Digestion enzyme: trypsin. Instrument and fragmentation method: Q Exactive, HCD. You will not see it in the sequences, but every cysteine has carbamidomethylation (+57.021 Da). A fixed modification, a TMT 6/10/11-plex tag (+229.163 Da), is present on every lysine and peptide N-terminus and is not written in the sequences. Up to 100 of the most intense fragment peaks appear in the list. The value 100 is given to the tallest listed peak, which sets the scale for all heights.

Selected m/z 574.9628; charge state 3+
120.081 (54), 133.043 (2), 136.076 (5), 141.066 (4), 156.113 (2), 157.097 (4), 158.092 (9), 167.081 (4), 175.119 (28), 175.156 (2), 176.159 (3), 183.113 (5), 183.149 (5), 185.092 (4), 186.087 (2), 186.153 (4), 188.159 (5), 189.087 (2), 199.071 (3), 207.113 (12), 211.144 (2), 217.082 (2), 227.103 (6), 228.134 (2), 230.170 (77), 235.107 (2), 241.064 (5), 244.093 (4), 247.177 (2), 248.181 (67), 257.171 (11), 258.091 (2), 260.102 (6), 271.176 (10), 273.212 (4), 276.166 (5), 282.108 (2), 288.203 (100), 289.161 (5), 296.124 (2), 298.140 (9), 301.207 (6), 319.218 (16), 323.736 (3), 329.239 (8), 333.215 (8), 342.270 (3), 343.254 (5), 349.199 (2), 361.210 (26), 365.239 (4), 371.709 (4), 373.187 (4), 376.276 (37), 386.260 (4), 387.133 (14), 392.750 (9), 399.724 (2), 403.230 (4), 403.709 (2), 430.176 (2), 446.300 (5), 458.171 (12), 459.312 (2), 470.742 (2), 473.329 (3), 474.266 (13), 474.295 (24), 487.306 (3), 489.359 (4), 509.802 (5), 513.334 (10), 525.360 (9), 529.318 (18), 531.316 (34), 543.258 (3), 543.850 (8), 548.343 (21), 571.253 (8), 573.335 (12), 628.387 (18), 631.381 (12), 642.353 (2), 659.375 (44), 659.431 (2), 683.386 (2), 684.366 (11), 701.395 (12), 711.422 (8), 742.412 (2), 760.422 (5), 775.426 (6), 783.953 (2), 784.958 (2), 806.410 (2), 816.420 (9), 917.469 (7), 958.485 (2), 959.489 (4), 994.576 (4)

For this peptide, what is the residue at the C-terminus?
Arginine [R].

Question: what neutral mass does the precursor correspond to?
The neutral mass is 1721.867 Da, from (m/z − 1.00728) × 3.

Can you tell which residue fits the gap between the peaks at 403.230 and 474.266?
The gap is 71.036, which matches alanine (A), residue mass 71.037.

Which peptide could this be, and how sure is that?
MLGQM(+15.99)TDQVADLR
How sure: 99%

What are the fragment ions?
288.20 (y2), 230.17 (cleaved tag), 659.38 (b4), 531.32 (b3), 175.12 (y1), 361.21 (b1), 474.30 (b2), 474.27 (y4), 631.38 (a4), 701.40 (y6), 573.34 (y5), 684.37 (y6-NH3), 271.18 (y2-NH3), 816.42 (y7), 158.09 (y1-NH3), 333.22 (a1), 917.47 (y8), 446.30 (a2), 403.23 (y3), 683.39 (y6-H2O), 642.35 (b4-NH3), 806.41 (b5), 958.49 (b7-CH4SO), 742.41 (b5-CH4SO)

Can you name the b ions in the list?
b1, b2, b3, b4 and b5.

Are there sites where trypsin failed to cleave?
No.

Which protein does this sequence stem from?
Vinculin (VCL, P18206), residues 327 to 339.

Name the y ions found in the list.
y1, y2, y3, y4, y5, y6, y7 and y8.